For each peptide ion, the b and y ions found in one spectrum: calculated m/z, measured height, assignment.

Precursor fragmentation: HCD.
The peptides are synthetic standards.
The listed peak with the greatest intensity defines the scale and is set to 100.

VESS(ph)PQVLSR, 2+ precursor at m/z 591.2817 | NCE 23
175.12 7% = y1;
229.12 87% = b2;
262.15 22% = y2;
316.15 10% = b3;
375.24 39% = y3;
474.30 16% = y4;
477.23 29% = y8^2+;
483.15 9% = b4;
541.75 32% = y9^2+;
699.41 61% = y6;
708.26 10% = b6;
807.33 10% = b7;
866.41 9% = y7;
953.45 100% = y8

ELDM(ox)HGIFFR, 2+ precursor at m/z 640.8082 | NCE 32
175.12 22% = y1;
243.13 7% = b2;
322.19 13% = y2;
358.16 8% = b3;
388.71 34% = y6^2+;
462.23 16% = y7^2+;
469.26 35% = y3;
505.20 2% = b4;
519.74 16% = y8^2+;
576.29 10% = y9^2+;
582.34 14% = y4;
639.36 100% = y5;
642.26 3% = b5;
699.28 3% = b6;
776.42 45% = y6;
812.36 3% = b7;
923.46 4% = y7;
959.43 2% = b8;
1038.48 10% = y8

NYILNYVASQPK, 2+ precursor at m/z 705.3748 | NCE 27
147.11 1% = y1;
244.17 28% = y2;
278.11 84% = b2;
372.22 6% = y3;
391.20 99% = b3;
459.26 16% = y4;
504.28 10% = b4;
530.29 30% = y5;
566.82 3% = y10^2+;
618.32 2% = b5;
629.36 35% = y6;
648.35 1% = y11^2+;
781.39 7% = b6;
792.43 28% = y7;
880.46 2% = b7;
906.47 67% = y8;
951.49 1% = b8;
1019.55 100% = y9;
1132.64 50% = y10

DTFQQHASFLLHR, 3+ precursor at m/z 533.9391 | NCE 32
156.59 2% = y2^2+;
175.12 22% = y1;
213.13 5% = y3^2+;
217.08 31% = b2;
269.68 5% = y4^2+;
312.18 27% = y2;
343.21 3% = y5^2+;
364.15 1% = b3;
386.73 2% = y6^2+;
422.25 3% = y7^2+;
425.26 44% = y3;
490.77 32% = y8^2+;
492.21 1% = b4;
538.35 27% = y4;
554.80 12% = y9^2+;
618.83 18% = y10^2+;
685.41 17% = y5;
692.37 100% = y11^2+;
742.89 3% = y12^2+;
757.33 1% = b6;
772.45 34% = y6;
828.36 3% = b7;
843.48 31% = y7;
915.40 3% = b8;
980.54 18% = y8;
1062.46 3% = b9;
1108.60 8% = y9